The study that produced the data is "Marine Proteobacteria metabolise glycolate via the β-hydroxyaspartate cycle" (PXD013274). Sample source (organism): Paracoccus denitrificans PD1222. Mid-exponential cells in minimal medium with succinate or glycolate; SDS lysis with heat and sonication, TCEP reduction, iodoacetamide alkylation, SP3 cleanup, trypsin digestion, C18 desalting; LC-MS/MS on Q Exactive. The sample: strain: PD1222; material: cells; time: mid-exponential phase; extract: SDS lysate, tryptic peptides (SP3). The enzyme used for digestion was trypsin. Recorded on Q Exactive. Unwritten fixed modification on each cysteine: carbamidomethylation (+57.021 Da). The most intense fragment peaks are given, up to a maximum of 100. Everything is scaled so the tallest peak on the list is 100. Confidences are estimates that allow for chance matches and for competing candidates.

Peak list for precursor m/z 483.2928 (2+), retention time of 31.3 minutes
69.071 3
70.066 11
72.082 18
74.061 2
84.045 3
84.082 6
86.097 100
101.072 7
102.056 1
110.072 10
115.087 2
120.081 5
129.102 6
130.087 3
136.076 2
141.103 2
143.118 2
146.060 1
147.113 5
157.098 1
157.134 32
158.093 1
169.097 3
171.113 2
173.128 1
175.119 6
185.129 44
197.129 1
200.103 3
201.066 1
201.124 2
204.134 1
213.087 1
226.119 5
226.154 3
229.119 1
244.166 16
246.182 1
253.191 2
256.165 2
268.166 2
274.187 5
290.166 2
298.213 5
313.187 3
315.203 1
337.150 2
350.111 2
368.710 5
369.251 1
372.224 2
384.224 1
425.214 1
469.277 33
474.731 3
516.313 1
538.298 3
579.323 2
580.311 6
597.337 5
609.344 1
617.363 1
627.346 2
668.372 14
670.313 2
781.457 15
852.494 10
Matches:
* IALAQPGAPK, 99%
Modified residues: none; Error: +0.5 ppm; Cleavages seen: 9 of 9; Organism: Paracoccus denitrificans; Precursor neutral mass: 964.571 Da
What each peak is: [(147.113, "y_1+"), (244.166, "y_2+"), (315.203, "y_3+"), (372.224, "y_4+"), (469.277, "y_5+"), (597.337, "y_6+"), (668.372, "y_7+"), (781.457, "y_8+"), (852.494, "y_9+"), (185.129, "b_2+"), (298.213, "b_3+"), (369.251, "b_4+"), (129.102, "y_1-H2O+"), (130.087, "y_1-NH3+"), (226.154, "y_2-H2O+"), (580.311, "y_6-NH3+"), (157.134, "a_2+"), (141.103, "int. AP-CO"), (169.097, "int. AP"), (200.103, "int. AQ"), (226.119, "int. QP"), (256.165, "int. ALA"), (313.187, "int. LAQ"), (384.224, "int. ALAQ"), (70.066, "imm. P"), (84.045, "imm. Q-NH3"), (84.082, "imm. K-NH3"), (86.097, "imm. L/I"), (101.072, "imm. Q")]